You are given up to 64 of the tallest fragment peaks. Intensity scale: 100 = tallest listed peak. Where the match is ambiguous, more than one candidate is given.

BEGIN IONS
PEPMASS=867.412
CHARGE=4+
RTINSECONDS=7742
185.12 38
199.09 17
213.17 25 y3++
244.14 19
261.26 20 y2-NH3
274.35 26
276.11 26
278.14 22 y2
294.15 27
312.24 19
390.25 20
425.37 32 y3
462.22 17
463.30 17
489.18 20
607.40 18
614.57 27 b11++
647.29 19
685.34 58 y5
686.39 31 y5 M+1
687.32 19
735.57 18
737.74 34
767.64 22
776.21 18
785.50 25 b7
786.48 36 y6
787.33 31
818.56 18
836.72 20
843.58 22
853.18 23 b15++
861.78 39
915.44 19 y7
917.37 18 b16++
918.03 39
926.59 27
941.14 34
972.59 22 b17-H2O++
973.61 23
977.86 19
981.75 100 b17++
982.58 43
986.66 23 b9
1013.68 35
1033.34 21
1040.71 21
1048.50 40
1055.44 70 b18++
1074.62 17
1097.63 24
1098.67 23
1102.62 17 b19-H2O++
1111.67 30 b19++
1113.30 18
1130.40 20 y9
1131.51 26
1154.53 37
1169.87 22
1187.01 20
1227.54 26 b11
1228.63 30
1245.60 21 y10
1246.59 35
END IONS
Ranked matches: {"KASFEEASNQLINHIEQFLDTNETPYFMK with a sodium ion in place of a proton (+21.982 Da) (unlocalised)": "90%"}
Protein match: X-ray repair cross-complementing protein 5 (XRCC5, P13010)
Organism: Homo sapiens
Neutral mass: 3465.619 Da

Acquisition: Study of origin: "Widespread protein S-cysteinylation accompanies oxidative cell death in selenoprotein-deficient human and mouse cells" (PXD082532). Organisms in this study: Homo sapiens and Mus musculus. Conditions of this sample: extract: in-gel tryptic digest. The peptides come from proteins digested with trypsin. Precursors were fragmented using HCD; instrument: Orbitrap Fusion Lumos. Fragment m/z values are accurate only to about 0.5.